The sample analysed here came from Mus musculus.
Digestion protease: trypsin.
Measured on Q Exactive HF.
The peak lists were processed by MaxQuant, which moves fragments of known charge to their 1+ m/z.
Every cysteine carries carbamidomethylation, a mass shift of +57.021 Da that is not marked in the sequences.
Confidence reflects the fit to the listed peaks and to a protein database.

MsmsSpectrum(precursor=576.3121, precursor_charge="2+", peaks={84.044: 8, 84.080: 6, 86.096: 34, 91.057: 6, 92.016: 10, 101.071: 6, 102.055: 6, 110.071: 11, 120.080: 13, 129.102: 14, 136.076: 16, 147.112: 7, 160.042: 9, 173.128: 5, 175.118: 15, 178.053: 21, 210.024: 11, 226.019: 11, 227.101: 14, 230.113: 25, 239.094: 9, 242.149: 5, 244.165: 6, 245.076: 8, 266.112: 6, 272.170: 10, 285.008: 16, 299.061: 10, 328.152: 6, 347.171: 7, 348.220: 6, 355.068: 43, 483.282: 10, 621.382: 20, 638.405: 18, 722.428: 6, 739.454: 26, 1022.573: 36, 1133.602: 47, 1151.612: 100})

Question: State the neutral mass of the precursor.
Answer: Subtract 1.00728 from the m/z and multiply the result by 2: 1150.610 Da.

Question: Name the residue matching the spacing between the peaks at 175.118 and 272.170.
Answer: Delta = 97.052; match: proline (P) (residue mass 97.053).

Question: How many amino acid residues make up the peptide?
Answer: Peptide length = 10 residues.

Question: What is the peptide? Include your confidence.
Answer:
1. EGPETPLRPR (0.99)

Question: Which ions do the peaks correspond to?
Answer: 1151.612: precursor, 1022.573: y9, 86.096: Imm-L/I, 739.454: y6, 621.382: y5-NH3, 638.405: y5, 175.118: y1, 483.282: y8++, 272.170: y2, 84.044: Imm-E-H2O, 102.055: a1, 266.112: b3-H2O, 722.428: y6-NH3

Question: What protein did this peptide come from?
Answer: GAS2-like protein 1 (Gas2l1, Q8JZP9), residues 330 to 339.

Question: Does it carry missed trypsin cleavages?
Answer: No missed cleavages.